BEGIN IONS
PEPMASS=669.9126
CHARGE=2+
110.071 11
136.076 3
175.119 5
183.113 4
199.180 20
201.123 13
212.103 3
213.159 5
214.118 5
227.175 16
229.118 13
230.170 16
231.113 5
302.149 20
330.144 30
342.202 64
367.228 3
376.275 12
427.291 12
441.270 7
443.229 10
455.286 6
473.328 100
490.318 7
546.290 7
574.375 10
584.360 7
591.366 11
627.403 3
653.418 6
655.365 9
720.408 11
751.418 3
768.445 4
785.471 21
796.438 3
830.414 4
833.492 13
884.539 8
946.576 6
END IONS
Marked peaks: 199.18: a2, 201.12: ID-28 internal, 212.10: NP internal, 213.16: IV internal, 214.12: VN internal, 227.18: b2, 229.12: ID internal, 230.17: tag ion, 342.20: b3, 376.28: y1, 427.29: a4, 441.27: IDIV internal, 455.29: b4, 473.33: y2, 574.38: y3, 653.42: y4-18, 768.45: y5-17, 785.47: y5, 884.54: y6
Match: LIDIVNPTPK[TMT6plex]
Estimated probability: 0.99
Modifications: a TMT 6/10/11-plex tag on K10; Formula: C59[13C]4H108N13[15N]O17; Calculated mass: 1337.8121 Da; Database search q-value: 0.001; Protein: Small ribosomal subunit protein uS10 (rpsJ, Q931G5)

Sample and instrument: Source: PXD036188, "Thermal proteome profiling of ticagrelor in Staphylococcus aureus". The specimen is from Staphylococcus aureus. The enzyme used for digestion was trypsin. The instrument in this experiment was Q Exactive.